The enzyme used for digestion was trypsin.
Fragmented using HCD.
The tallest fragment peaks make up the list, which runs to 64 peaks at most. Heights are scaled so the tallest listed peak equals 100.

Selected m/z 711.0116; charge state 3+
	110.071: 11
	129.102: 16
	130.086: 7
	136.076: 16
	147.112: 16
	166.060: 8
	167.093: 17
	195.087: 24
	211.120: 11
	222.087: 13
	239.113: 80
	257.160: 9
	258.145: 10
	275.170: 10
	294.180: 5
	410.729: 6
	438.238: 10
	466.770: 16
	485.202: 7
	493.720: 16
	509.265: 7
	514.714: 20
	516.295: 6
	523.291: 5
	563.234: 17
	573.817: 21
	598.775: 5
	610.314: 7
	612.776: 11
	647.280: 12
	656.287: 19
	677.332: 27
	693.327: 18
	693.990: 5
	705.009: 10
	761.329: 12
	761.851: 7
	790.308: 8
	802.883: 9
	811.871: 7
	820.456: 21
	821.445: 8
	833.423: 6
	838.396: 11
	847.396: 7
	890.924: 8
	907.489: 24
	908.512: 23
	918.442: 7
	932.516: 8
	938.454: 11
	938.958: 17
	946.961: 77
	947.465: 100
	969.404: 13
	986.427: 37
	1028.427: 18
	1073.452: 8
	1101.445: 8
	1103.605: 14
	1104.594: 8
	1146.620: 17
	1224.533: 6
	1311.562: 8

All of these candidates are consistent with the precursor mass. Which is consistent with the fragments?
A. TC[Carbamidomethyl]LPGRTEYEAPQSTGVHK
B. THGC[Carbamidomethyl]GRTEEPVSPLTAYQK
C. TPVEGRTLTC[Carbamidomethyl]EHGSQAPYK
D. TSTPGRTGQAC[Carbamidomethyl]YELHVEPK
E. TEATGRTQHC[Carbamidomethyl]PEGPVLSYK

The answer is B.

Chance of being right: 0.99
Peak labels: 947.47 [y17++ M+1], 239.11 [b2], 946.96 [y17++], 677.33 [y18+++], 195.09 [int. HG], 907.49 [y8], 820.46 [y7], 514.71 [b9++], 656.29 [b12++], 1028.43 [b9], 938.96 [y17-NH3++ M+1], 563.23 [b10++], 167.09 [int. HG-CO], 136.08 [immonium Y], 147.11 [y1], 129.10 [y1-H2O], 1103.61 [y10], 647.28 [b12-H2O++], 110.07 [immonium H], 211.12 [a2], 838.40 [b16-H2O++], 938.45 [y17-NH3++], 612.78 [b11++], 258.15 [y2-NH3], 275.17 [y2], 438.24 [y3], 705.01 [prec-H2O+++], 257.16 [y2-H2O], 802.88 [b15-H2O++], 1311.56 [b12], 610.31 [y5], 847.40 [b16++], 918.44 [y16++], 130.09 [y1-NH3], 811.87 [b15++], 509.27 [y4], 410.73 [y7++], 1224.53 [b11]